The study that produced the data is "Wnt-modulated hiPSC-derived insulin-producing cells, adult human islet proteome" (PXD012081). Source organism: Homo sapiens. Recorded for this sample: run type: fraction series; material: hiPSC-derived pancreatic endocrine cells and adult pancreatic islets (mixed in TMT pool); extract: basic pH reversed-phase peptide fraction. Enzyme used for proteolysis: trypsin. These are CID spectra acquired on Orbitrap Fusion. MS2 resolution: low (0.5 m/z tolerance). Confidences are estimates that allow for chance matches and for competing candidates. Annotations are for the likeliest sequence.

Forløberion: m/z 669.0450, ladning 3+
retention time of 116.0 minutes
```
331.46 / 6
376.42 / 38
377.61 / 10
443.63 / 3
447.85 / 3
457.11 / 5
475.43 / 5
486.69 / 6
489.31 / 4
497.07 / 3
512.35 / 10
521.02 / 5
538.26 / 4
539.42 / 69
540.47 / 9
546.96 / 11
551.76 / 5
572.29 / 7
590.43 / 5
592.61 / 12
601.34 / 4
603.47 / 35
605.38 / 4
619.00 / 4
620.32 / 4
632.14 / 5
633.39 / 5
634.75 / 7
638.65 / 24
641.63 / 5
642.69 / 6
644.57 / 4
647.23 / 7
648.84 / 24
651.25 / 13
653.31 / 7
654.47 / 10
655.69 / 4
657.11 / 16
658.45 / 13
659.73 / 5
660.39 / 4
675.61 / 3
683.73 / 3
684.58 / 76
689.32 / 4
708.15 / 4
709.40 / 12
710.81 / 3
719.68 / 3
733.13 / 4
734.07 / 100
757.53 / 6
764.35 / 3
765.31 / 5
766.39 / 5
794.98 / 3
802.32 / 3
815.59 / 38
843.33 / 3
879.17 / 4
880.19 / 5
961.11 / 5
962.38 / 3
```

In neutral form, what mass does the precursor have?
2004.113 Da, obtained as 3 × (m/z − 1.00728).

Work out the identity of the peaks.
376.42: y1, 539.42: y2, 638.65: y3, 709.40: y4, 512.35: b7²⁺, 592.61: b8²⁺, 648.84: b9²⁺, 684.58: b10²⁺, 734.07: b11²⁺, 815.59: b12²⁺, 377.61: y1 isotope, 540.47: y2 isotope

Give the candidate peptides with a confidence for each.
(+229.16)-TPPQLQEC(+57.02)LAVYK(+229.16)
Confidence: very strong

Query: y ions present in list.
y1, y2, y3 and y4.

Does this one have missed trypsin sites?
No missed sites.

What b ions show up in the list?
b7, b8, b9, b10, b11 and b12.

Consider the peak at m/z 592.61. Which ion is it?
That's b8²⁺ at m/z 592.61, in other words the first 8 residues (TPPQLQEC), charge 2+.